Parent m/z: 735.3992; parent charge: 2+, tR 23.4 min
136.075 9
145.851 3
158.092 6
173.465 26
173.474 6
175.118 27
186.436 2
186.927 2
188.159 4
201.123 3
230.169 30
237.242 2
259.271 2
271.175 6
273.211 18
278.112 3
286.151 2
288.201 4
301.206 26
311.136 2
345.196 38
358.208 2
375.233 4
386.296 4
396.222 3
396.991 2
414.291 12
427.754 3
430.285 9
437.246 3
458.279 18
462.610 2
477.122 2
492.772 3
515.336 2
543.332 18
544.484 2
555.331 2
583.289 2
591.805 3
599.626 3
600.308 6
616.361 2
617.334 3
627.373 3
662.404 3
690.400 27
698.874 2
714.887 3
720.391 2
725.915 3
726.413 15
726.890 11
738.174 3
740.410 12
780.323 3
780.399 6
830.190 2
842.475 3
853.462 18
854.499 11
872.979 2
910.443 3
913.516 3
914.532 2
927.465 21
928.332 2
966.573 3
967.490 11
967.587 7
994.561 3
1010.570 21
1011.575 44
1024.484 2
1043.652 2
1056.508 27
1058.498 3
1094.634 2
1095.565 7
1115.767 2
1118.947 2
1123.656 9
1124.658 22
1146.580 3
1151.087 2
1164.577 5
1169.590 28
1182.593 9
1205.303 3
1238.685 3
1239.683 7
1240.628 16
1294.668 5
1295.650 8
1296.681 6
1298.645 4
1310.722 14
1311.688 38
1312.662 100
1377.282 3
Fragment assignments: 175.118 y1, 288.201 y2, 375.233 y3, 617.334 y5, 780.399 y6, 927.465 y7, 1056.508 y8, 1169.590 y9, 301.206 b1, 414.291 b2, 543.332 b3, 690.400 b4, 853.462 b5, 1095.565 b7, 1182.593 b8, 158.092 y1-NH3, 271.175 y2-NH3, 358.208 y3-NH3, 600.308 y5-NH3, 910.443 y7-NH3, 1164.577 b8-H2O, 273.211 a1, 386.296 a2, 515.336 a3, 662.404 a4, 726.890 precursor-NH3++, 136.075 Imm-Y, 230.169 whole tag
Likeliest peptide: (tmt)-AIEFYNQSLR
Posterior probability: 99%
Modifications: a TMT 6/10/11-plex tag on the N-terminus; Mass error: -2.6 ppm; Share of listed intensity explained: 37%; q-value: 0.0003; Source protein: Putative heat shock protein (CTHT_0055270, G0SBY8); Protein positions: 350-359; Order not fixed by the main ion series: N6-Q7
Looks chimeric with: (tmt)-DLPANLLQAQR (2+, m/z 734.43): 458.279 b2, 555.331 b3, 740.410 b5, 913.516 y8, 966.573 b7, 1010.570 y9, 1094.634 b8, 1123.656 y10

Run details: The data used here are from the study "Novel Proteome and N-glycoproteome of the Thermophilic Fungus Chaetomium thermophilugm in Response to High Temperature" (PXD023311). This one is from Thermochaetoides thermophila. Protease: trypsin. Tandem mass spectra were obtained on Q Exactive Plus by means of HCD fragmentation.